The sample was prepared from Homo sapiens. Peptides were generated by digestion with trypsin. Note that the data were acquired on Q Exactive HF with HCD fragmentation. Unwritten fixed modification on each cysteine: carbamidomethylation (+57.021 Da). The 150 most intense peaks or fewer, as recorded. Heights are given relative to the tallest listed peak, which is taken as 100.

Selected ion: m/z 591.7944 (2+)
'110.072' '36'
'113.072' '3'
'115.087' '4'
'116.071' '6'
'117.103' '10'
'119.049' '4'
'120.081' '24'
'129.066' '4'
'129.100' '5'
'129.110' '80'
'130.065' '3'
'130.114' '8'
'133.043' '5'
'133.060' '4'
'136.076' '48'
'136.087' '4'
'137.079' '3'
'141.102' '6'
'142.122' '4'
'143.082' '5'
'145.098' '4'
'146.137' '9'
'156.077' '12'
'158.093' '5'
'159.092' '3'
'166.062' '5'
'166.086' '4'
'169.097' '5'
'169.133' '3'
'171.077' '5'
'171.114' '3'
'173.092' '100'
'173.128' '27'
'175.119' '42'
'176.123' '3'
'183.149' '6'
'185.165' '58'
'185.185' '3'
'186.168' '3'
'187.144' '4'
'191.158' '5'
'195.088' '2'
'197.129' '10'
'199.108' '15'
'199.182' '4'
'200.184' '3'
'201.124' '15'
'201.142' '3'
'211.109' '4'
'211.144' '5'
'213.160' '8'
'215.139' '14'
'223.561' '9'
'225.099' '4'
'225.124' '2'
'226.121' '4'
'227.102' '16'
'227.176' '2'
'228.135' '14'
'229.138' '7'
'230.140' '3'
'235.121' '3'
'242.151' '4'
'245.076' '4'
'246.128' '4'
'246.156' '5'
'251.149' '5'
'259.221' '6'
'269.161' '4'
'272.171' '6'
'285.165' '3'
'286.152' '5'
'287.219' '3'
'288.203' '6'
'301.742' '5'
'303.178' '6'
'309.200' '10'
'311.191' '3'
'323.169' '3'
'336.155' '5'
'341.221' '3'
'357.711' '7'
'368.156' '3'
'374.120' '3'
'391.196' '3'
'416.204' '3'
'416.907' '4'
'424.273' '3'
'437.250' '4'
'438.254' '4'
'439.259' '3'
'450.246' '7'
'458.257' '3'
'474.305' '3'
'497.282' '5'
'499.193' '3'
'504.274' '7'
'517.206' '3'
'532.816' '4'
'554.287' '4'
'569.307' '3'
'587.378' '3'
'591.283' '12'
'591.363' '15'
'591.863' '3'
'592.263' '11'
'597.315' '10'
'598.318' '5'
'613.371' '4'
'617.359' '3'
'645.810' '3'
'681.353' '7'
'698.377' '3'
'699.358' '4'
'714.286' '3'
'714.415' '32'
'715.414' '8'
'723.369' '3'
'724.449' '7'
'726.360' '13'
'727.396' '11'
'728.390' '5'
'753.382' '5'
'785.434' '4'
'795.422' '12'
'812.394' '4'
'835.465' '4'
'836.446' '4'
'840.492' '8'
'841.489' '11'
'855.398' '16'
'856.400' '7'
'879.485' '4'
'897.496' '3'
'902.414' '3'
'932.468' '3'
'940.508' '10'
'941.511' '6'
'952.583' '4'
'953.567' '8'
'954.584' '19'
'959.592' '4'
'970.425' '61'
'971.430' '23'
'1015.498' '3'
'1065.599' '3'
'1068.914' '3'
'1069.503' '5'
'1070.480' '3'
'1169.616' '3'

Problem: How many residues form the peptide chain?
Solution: Residue count: 9.

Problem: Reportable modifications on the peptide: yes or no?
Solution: No modification to report.

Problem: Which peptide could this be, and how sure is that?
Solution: LVDEEFFQR - confident

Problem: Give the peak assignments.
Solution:
120.081  F immonium
158.093  y1-17
175.119  y1
176.123  y1+i
185.165  a2
186.168  a2+i
213.160  b2
285.165  y2-18
286.152  y2-17
303.178  y2
374.120  internal DEE
450.246  y3
597.315  y4
598.318  y4+i
726.360  y5
855.398  y6
856.400  y6+i
970.425  y7
971.430  y7+i
1069.503  y8